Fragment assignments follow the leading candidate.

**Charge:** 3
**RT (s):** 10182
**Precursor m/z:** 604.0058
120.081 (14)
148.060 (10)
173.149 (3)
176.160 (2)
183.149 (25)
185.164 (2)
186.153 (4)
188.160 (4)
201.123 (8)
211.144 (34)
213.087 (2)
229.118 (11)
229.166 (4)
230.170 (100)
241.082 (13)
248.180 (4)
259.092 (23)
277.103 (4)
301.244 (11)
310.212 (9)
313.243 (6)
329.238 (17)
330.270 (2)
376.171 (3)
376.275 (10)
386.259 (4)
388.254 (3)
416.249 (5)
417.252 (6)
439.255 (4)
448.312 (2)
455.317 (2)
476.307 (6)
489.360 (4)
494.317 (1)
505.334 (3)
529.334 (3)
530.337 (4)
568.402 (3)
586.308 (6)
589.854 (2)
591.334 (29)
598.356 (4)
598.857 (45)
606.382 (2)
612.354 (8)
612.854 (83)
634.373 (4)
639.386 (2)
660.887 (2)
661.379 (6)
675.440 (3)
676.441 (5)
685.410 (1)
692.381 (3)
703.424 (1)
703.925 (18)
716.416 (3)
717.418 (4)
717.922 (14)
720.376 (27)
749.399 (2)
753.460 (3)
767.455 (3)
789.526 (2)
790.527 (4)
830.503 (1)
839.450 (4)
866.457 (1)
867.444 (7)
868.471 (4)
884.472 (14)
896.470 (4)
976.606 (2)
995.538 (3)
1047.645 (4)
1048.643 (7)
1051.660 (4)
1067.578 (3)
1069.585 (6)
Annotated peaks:
120.08 → immonium F
148.06 → y1
230.17 → intact tag
259.09 → y2-H2O
277.10 → y2
301.24 → a1
310.21 → internal PLV
329.24 → b1
376.17 → y3
439.26 → internal PLVE
448.31 → a2
476.31 → b2
568.40 → internal K[TMT6plex]PL
586.31 → y5
591.33 → b3
612.85 → b6^2
634.37 → internal EFK[TMT6plex]
661.38 → b7^2
692.38 → a4
717.92 → b8^2
720.38 → b4
749.40 → internal DEFK[TMT6plex]
767.46 → b9^2
839.45 → a5
867.44 → b5
Proposed peptides:
1) [TMT6plex]-VFDEFK[TMT6plex]PLVEE	confident
Modified residues: a TMT 6/10/11-plex tag on the N-terminus and a TMT 6/10/11-plex tag on K6; Monoisotopic mass: 1808.9966 Da; Precursor mass error: -0.6 ppm; Explained intensity: 54%; Bonds covered: 10 of 10; Protein's organism: Homo sapiens

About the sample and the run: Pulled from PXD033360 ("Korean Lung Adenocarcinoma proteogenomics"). Organism of origin: Homo sapiens. Sample details: material: lung tissue; clinical group: never-smoker lung adenocarcinoma without EGFR or ALK alteration; extract: tryptic peptides, high-pH reversed-phase fraction, global proteome; fraction: 15. Proteolytic enzyme: trypsin. Tandem mass spectra were obtained on Q Exactive by means of HCD fragmentation.